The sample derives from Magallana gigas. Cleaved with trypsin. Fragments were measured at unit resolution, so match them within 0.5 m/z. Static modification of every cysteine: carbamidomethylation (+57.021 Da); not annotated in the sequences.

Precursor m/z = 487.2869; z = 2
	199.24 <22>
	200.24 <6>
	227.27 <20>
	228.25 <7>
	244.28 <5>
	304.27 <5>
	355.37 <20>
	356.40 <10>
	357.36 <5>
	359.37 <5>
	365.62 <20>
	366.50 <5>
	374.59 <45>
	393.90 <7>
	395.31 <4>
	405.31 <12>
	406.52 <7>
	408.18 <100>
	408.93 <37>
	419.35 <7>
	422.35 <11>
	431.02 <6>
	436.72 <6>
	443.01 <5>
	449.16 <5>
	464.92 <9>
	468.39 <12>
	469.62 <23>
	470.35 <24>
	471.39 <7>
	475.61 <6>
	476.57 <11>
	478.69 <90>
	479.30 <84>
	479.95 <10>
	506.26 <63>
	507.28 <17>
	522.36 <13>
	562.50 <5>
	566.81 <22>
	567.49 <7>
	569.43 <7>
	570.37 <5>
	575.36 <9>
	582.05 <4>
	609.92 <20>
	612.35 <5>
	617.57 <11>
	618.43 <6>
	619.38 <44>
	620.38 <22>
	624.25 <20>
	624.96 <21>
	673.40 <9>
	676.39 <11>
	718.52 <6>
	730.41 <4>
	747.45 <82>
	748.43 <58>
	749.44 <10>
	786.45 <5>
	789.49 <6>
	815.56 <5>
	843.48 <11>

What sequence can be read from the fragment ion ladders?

The precursor is at m/z 487.2869, its charge is 2+, and its neutral mass is 972.559 Da.

y series (read from the C-terminus; start 19.018, water plus a proton):
y2 304.27: +285.25 = a mass that would fit E + R, or V + W
y3 405.31: +101.04 = T
y4 506.26: +100.95 = T
y5 619.38: +113.12 = L/I
y6 747.45: +128.07 = K/Q
Step from the last y ion to MH+: 226.12 = a mass that would fit E + P, or L/I + L/I

b series, read from the N-terminus, beginning at a proton (1.007):
b2 227.27: +226.26 = a mass that would fit E + P, or L/I + L/I
b3 355.37: +128.10 = K/Q
b4 468.39: +113.02 = L/I
b5 569.43: +101.04 = T
From the last b ion up to MH+ less water: 386.13 = an open gap

So far the sequence reads [226.26 Da](K/Q)LTT[285.25 Da], with masses in place of the unread parts. L stands for leucine or isoleucine, which have the same mass.

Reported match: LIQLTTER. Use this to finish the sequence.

226.26 Da is LI, whose residues add up to 226.168.
285.25 Da is ER, whose residues add up to 285.144.
Whole peptide: calculated 972.560 Da, measured 972.559.

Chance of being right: 99%
Fragment matches:
304.27,y2
405.31,y3
506.26,y4
619.38,y5
747.45,y6
374.59,y6²⁺
227.27,b2
355.37,b3
468.39,b4
569.43,b5
730.41,y6-NH3
843.48,y7-NH3
199.24,a2
478.69,precursor-H2O²⁺
507.28,y4 iso1
620.38,y5 iso1